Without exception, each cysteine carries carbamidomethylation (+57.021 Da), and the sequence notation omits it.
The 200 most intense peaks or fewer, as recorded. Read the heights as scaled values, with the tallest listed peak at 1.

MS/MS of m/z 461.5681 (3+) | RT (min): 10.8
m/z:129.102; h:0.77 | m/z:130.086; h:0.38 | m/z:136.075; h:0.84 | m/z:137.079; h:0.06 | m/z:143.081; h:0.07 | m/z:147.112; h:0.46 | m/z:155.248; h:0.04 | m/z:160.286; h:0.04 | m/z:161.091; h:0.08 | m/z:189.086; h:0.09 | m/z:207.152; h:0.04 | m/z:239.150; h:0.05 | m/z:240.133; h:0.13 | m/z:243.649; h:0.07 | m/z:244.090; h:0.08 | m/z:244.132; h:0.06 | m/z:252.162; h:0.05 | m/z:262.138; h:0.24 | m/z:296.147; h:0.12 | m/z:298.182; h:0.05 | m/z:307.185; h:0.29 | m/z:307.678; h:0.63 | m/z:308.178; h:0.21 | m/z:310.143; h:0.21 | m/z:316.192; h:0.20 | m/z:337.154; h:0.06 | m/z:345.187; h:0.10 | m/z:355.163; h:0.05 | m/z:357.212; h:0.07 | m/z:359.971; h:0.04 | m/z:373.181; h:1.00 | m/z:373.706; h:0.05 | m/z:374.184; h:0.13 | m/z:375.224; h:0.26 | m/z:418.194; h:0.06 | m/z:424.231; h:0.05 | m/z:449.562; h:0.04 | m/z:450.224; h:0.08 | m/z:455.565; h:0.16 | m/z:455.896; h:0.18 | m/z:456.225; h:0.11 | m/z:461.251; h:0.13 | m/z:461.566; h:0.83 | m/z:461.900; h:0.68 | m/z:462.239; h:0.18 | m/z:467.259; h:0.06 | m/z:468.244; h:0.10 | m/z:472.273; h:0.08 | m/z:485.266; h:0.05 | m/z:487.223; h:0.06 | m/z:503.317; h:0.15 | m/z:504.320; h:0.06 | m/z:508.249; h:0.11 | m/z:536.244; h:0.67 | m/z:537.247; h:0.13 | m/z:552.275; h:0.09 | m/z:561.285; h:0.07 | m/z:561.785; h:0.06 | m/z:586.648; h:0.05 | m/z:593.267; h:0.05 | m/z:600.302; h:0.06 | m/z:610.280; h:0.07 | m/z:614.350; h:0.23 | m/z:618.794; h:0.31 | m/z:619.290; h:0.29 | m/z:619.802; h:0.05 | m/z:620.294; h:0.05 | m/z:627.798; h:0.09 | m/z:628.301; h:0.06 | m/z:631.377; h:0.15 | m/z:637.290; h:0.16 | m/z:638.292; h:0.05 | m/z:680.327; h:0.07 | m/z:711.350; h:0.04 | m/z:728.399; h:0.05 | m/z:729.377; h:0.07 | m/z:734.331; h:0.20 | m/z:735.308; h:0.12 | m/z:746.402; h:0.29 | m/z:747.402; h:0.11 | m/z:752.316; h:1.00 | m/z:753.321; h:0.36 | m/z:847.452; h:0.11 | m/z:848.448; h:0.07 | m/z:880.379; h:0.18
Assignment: RSEYTDQKLDK
Estimated confidence: almost certain
Modified residues: none
Calculated monoisotopic mass: 1381.6838 Da
Share of listed intensity explained: 84%
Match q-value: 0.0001
From protein: SWI/SNF-related matrix-associated actin-dependent regulator of chromatin subfamily A containing DEAD/H box 1 homolog (smrd-1, G5EDG2)
Protein positions: 687-697
Observed mass: 1381.682 Da
Order not shown by the fragments: R1-E3
Interpreted peaks: y1-H2O at 129.102 | y1-NH3 at 130.086 | Imm-Y at 136.075 | Imm-Y iso1 at 137.079 | y1 at 147.112 | y4-NH3++ at 243.649 | int(DQ) at 244.090 | y2-H2O at 244.132 | y4++ at 252.162 | y2 at 262.138 | y5-H2O++ at 307.185 | y5-NH3++ at 307.678 | y5-NH3++ iso1 at 308.178 | b5-H2O++ at 310.143 | y5++ at 316.192 | a3 at 345.187 | y3-H2O at 357.212 | b3 at 373.181 | y6++ at 373.706 | b3 iso1 at 374.184 | y3 at 375.224 | y7++ at 424.231 | precursor-H2O+++ at 455.565 | precursor-NH3+++ at 455.896 | precursor+++ at 461.566 | precursor+++ iso1 at 461.900 | precursor+++ iso2 at 462.239 | y4 at 503.317 | y4 iso1 at 504.320 | a4 at 508.249 | b4 at 536.244 | b4 iso1 at 537.247 | b9-H2O++ at 552.275 | b9++ at 561.285 | b9++ iso1 at 561.785 | b10-NH3++ at 610.280 | y5-NH3 at 614.350 | b10++ at 618.794 | b10++ iso1 at 619.290 | y5 at 631.377 | b5 at 637.290 | b5 iso1 at 638.292 | y6-H2O at 728.399 | y6-NH3 at 729.377 | y6 at 746.402 | y6 iso1 at 747.402 | b6 at 752.316 | b6 iso1 at 753.321 | y7 at 847.452 | y7 iso1 at 848.448 | b7 at 880.379

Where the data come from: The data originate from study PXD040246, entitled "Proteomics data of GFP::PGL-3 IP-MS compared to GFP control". The biological material was derived from Caenorhabditis elegans. Sample conditions: material: embryos; treatment: heat stress (26 °C); extract: GFP-Trap immunoprecipitation. Digestion: trypsin. Note that the data were acquired on Orbitrap Exploris 480 with HCD fragmentation.